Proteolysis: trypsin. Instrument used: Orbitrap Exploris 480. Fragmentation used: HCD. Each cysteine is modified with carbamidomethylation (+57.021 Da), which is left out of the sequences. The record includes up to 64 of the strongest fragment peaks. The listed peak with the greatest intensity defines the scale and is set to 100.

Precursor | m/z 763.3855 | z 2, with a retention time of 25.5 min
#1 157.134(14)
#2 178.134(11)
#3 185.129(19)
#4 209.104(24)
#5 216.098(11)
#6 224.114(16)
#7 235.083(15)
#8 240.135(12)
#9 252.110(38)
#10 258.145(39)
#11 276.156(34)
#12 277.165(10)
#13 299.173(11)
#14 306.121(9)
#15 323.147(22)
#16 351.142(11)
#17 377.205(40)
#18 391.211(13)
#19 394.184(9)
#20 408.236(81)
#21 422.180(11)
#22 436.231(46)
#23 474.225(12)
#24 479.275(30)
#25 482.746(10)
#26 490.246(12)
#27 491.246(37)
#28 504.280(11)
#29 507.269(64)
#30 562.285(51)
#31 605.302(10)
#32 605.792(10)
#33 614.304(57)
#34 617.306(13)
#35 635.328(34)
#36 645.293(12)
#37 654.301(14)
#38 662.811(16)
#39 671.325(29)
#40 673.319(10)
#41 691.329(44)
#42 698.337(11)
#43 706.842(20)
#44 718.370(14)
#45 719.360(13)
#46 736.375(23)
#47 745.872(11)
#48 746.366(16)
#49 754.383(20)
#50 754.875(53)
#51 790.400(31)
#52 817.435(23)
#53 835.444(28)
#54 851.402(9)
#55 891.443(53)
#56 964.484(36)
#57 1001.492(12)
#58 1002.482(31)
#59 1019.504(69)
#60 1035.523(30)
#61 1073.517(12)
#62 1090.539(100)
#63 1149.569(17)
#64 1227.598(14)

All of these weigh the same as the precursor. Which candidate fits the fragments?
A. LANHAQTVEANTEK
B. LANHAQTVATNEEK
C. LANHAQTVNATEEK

Answer: A

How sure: 0.99
Peak identities:
* 1090.54 = y10
* 408.24 = a4
* 1019.50 = y9
* 507.27 = b5
* 614.30 = y11++
* 754.88 = parent-NH3++
* 891.44 = y8
* 562.29 = y5
* 436.23 = b4
* 691.33 = y6
* 377.21 = y3
* 258.15 = y2-H2O
* 252.11 = internal-NH
* 491.25 = y4
* 964.48 = b9
* 276.16 = y2
* 635.33 = b6
* 790.40 = y7
* 1002.48 = y9-NH3
* 479.28 = a5
* 1035.52 = b10
* 671.33 = y12++
* 835.44 = b8
* 209.10 = internal-HA
* 736.38 = b7
* 817.44 = b8-H2O
* 323.15 = internal-ANH
* 754.38 = parent-H2O++
* 706.84 = y13++
* 185.13 = b2
* 1149.57 = b11
* 224.11 = internal-NH-CO
* 662.81 = y12-NH3++
* 157.13 = a2
* 1227.60 = y11
* 718.37 = b7-H2O
* 474.23 = y4-NH3
* 490.25 = b5-NH3
* 1073.52 = y10-NH3
* 1001.49 = y9-H2O
* 299.17 = b3
* 216.10 = internal-NT
* 698.34 = y13-NH3++
* 482.75 = b9++
* 605.79 = y11-NH3++
* 673.32 = y6-H2O
* 605.30 = y11-H2O++
* 394.18 = internal-ANHA